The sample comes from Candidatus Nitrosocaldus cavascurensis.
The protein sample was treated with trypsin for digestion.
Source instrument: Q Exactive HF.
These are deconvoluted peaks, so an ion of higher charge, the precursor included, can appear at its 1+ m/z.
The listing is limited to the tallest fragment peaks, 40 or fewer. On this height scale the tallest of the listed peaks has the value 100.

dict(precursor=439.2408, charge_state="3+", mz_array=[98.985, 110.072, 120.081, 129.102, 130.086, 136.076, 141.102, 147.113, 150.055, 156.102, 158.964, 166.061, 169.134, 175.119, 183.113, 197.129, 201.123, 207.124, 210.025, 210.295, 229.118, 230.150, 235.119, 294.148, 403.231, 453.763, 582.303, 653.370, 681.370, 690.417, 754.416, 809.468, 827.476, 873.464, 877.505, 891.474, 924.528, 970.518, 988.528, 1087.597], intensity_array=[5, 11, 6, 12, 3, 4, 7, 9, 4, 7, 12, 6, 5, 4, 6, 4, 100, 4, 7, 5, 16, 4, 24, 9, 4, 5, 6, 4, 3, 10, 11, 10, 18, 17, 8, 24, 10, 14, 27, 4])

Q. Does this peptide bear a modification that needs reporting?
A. Yes. Modification list: oxidation on M10.

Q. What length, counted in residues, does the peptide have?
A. 11 residues long.

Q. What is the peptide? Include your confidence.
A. DIVPHTFVIM[Oxidation]K (confidence 99%)

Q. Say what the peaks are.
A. 110.072 is immonium H | 120.081 is immonium F | 129.102 is y1-H2O | 130.086 is y1-NH3 | 147.113 is y1 | 169.134 is int VP-CO | 197.129 is int VP | 201.123 is a2 | 207.124 is int PH-CO | 229.118 is b2 | 230.150 is y2-CH4SO | 235.119 is int PH | 294.148 is y2 | 582.303 is int PHTFV | 653.370 is y5 | 690.417 is y6-CH4SO | 754.416 is y6 | 827.476 is y7-CH4SO | 873.464 is y7-H2O | 891.474 is y7 | 924.528 is y8-CH4SO | 970.518 is y8-H2O | 988.528 is y8 | 1087.597 is y9

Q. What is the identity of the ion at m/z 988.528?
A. m/z 988.528 is y8: the last 8 residues (PHTFVIMK), charge 1+.

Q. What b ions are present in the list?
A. b2.